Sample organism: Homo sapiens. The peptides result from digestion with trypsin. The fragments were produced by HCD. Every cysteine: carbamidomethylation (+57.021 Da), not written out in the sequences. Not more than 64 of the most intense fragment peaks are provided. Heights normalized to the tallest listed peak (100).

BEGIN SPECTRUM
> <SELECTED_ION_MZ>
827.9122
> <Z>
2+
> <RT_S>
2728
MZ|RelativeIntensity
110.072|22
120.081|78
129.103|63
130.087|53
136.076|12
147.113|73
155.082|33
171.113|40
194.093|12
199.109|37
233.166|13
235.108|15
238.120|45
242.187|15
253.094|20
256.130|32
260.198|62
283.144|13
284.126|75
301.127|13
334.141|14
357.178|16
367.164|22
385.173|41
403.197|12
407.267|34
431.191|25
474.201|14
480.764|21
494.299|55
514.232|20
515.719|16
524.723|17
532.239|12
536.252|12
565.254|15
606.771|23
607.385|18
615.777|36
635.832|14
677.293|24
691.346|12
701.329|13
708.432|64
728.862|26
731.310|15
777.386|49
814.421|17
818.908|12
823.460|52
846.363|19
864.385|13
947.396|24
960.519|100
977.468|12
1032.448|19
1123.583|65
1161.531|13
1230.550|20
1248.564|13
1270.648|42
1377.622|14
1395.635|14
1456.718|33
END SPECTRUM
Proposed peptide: TPGEFYHN(+0.98)TLSFLK, very strong
Mods: deamidation on N8; Molecular formula: C78H111N17O23; Monoisotopic mass: 1653.8039 Da; Species: Homo sapiens; Precursor neutral mass: 1653.810 Da; Order not shown by the fragments: none
Labelled peaks: 110.07 is H immonium, 120.08 is F immonium, 129.10 is y1-H2O, 130.09 is y1-NH3, 136.08 is Y immonium, 147.11 is y1, 155.08 is int. PG, 171.11 is a2, 199.11 is b2, 235.11 is int. SF, 238.12 is b3-H2O, 242.19 is y2-H2O, 253.09 is int. HN(+0.98), 256.13 is b3, 260.20 is y2, 284.13 is int. PGE, 334.14 is int. GEF, 357.18 is a4, 367.16 is b4-H2O, 385.17 is b4, 407.27 is y3, 431.19 is int. PGEF, 474.20 is b8^2, 480.76 is y8^2, 494.30 is y4, 514.23 is b5-H2O, 515.72 is b9-H2O^2, 524.72 is b9^2, 532.24 is b5, 607.39 is y5, 615.78 is b11-H2O^2, 635.83 is y10^2, 677.29 is b6-H2O, 691.35 is y11-H2O^2, 708.43 is y6, 728.86 is y12^2, 777.39 is y13^2, 818.91 is precursor-H2O^2, 823.46 is y7, 947.40 is b8, 960.52 is y8, 1123.58 is y9, 1161.53 is b10, 1230.55 is b11-H2O, 1248.56 is b11, 1270.65 is y10, 1377.62 is b12-H2O, 1395.64 is b12, 1456.72 is y12